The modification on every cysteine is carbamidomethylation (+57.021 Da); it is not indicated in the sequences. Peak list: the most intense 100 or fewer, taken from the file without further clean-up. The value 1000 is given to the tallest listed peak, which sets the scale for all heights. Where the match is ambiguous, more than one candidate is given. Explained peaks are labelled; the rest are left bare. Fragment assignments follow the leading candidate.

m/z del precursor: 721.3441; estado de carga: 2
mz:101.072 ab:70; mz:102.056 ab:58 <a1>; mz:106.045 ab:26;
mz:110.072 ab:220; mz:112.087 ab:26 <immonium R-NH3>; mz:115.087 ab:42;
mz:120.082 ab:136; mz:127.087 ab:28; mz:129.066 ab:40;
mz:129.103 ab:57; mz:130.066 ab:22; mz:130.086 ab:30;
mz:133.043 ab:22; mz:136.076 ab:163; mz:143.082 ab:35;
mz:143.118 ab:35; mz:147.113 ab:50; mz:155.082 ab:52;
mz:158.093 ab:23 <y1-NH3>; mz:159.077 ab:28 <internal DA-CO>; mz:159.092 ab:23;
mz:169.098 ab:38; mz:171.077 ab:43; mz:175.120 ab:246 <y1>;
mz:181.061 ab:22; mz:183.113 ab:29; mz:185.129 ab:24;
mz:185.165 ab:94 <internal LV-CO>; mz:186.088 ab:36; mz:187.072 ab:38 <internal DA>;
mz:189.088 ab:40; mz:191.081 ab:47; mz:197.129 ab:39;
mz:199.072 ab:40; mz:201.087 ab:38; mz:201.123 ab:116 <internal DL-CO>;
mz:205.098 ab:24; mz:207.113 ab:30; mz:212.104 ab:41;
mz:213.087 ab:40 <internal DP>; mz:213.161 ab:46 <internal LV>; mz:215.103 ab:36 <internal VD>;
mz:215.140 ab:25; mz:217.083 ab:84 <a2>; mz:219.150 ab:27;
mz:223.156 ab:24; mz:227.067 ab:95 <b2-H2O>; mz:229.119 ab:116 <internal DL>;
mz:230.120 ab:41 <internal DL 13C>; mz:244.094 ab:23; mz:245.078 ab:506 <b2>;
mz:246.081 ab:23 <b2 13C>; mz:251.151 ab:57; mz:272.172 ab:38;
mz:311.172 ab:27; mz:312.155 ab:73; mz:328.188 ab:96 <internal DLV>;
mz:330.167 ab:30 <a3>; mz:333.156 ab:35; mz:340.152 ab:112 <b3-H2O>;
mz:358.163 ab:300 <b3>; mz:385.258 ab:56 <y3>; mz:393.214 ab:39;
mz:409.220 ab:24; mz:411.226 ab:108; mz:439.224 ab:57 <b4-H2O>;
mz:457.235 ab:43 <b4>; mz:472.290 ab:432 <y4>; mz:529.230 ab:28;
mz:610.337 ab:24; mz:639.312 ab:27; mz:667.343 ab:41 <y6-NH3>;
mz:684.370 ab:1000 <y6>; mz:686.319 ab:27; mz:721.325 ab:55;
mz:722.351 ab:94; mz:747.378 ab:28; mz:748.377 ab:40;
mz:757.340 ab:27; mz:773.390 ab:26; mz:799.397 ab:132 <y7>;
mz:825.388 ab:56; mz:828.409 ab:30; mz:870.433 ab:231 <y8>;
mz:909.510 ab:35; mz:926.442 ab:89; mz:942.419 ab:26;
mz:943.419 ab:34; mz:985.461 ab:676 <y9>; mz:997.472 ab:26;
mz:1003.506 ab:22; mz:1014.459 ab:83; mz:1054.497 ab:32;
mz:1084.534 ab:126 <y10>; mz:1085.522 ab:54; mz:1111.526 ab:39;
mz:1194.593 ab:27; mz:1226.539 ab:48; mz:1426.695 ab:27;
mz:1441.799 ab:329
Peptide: EDLVDADPDSPLR (confidence 99%)
Mods: none
Error: +0.3 ppm
Backbone bonds with an ion: 9 of 12
Source protein: NAD-dependent malic enzyme (SRIMR7_25460, A0ABY3Z5E4)
Residues: 303-315
Measured neutral mass: 1440.674 Da
Order not fixed by the main ion series: E1-D2, P8-D9, P11-L12

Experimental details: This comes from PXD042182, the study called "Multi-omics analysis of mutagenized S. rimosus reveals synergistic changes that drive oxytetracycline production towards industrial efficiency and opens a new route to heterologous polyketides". Derived from Streptomyces rimosus subsp. rimosus. Sample details: material: cells. Digestion enzyme: trypsin. Data were collected on Q Exactive HF. Where isotope peaks gave a fragment's charge, it was converted to its singly charged m/z.